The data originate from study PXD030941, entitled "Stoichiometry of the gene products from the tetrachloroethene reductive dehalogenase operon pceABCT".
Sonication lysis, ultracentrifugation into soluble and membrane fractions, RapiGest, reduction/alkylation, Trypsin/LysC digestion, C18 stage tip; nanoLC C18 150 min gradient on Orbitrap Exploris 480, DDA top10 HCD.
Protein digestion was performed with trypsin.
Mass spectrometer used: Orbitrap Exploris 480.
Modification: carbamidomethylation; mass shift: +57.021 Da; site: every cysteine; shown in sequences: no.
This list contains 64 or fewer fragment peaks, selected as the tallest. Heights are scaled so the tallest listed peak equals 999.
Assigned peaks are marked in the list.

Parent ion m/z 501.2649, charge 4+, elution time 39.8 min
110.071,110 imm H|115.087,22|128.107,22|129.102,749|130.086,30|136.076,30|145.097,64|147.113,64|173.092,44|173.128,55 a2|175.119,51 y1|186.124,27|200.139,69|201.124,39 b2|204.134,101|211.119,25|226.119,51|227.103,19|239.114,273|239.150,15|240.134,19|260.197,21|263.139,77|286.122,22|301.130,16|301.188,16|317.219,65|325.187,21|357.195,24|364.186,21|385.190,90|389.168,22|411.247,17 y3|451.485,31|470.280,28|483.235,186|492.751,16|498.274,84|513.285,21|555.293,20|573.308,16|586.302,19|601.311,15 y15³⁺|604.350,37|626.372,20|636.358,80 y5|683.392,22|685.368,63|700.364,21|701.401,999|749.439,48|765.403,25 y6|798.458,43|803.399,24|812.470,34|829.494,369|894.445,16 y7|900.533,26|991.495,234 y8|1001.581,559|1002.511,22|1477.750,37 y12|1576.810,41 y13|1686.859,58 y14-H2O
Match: VTPQVTEQKPEEPQHVR
Confidence in the match: 0.90
Modifications: none; Molecular formula: C86H140N26O29; Calculated monoisotopic mass: 2001.0280 Da; Observed mass: 2001.030 Da; Order not fixed by the main ion series: V1-T2, P3-Q4, T6-K9, P13-Q14, H15-V16